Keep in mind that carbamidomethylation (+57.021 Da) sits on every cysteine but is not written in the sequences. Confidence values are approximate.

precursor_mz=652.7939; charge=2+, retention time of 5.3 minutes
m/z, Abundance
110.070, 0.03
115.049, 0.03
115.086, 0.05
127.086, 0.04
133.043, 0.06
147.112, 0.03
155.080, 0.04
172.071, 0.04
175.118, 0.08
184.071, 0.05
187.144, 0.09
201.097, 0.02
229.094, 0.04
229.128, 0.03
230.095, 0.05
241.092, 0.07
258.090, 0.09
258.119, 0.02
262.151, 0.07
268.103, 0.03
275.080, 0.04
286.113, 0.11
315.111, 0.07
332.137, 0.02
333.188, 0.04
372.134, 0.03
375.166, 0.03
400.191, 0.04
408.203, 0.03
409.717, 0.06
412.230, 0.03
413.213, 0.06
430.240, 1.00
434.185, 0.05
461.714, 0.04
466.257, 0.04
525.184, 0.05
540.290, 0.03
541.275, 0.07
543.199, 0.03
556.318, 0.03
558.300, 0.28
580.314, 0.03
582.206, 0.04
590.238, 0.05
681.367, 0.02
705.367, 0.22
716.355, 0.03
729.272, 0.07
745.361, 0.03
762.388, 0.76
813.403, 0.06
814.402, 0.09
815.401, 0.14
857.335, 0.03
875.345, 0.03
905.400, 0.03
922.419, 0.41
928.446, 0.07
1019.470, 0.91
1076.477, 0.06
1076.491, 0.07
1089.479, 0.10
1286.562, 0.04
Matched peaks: 115.05 b2, 127.09 internal GP-CO, 133.04 Imm-C(cam), 155.08 internal GP, 172.07 b3, 175.12 y1, 201.10 a4, 229.09 b4, 230.10 internal PC-CO, 258.09 internal PC, 258.12 a5, 262.15 y2, 268.10 b5-H2O, 286.11 b5, 315.11 internal GPC, 333.19 y3, 372.13 internal GGPC, 412.23 y4-H2O, 413.21 y4-NH3, 430.24 y4, 461.71 y8++, 525.18 b7-H2O, 540.29 y5-H2O, 541.28 y5-NH3, 543.20 b7, 558.30 y5, 582.21 b8-H2O, 590.24 internal PCGFQ, 705.37 y6, 729.27 b9-H2O, 745.36 y7-NH3, 762.39 y7, 857.34 b10-H2O, 875.35 b10, 905.40 y8-NH3, 922.42 y8, 1019.47 y9, 1076.49 y10
Sequence: GGGGGPCGFQPASR
Confidence: 0.99
Formula: C53H81N19O18S | Calculated monoisotopic mass: 1303.5728 Da | Precursor error: +0.4 ppm | Intensity explained: 79% | Order not shown by the fragments: none

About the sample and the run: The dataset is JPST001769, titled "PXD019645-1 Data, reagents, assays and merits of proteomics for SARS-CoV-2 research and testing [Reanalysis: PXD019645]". The proteins were cleaved with trypsin. Instrument | Orbitrap Fusion Lumos.